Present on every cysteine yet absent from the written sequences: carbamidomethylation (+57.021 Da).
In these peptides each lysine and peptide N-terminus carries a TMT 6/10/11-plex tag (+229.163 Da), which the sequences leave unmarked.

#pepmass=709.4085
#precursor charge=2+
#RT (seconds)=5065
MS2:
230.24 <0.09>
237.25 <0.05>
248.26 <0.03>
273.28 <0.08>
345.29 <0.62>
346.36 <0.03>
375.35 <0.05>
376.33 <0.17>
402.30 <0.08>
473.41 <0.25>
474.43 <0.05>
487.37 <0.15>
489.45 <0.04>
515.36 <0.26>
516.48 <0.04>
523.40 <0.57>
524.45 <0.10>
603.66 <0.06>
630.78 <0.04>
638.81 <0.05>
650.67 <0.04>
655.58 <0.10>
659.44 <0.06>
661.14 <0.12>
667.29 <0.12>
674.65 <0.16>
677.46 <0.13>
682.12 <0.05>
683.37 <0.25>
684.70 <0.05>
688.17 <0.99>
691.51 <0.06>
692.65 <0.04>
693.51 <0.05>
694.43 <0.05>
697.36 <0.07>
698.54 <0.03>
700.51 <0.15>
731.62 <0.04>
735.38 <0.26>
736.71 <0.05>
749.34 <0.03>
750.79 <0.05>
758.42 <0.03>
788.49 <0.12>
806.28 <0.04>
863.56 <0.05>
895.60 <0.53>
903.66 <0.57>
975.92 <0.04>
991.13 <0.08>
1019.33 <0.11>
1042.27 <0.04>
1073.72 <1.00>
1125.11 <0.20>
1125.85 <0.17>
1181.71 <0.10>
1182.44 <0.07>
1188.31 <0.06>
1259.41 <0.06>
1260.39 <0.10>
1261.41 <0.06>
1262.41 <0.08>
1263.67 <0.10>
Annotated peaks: 1073.72 is y8, 345.29 is b1, 903.66 is y6, 523.40 is y2, 895.60 is b7, 735.38 is y4, 515.36 is b3, 683.37 is b5, 376.33 is y1, 700.51 is precursor-H2O++, 487.37 is a3, 788.49 is y5-H2O, 524.45 is y2 iso1, 402.30 is b2, 516.48 is b3 iso1
Possible sequences:
  N[+0.9840]GLPAPDFK, 99%
Elemental formula: C60[13C]8H106N12[15N]2O18 | Intensity explained: 52% | Bond coverage: 6 of 8 | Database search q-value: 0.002 | Measured neutral mass: 1416.802 Da

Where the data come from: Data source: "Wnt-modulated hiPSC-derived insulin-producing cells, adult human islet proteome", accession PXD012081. This sample is of Homo sapiens origin. Sample conditions: run type: fraction series; material: hiPSC-derived pancreatic endocrine cells and adult pancreatic islets (mixed in TMT pool); extract: basic pH reversed-phase peptide fraction. The protease used was trypsin. Note that the data were acquired on Orbitrap Fusion with CID fragmentation. The fragment scans are low resolution (about ±0.5 m/z).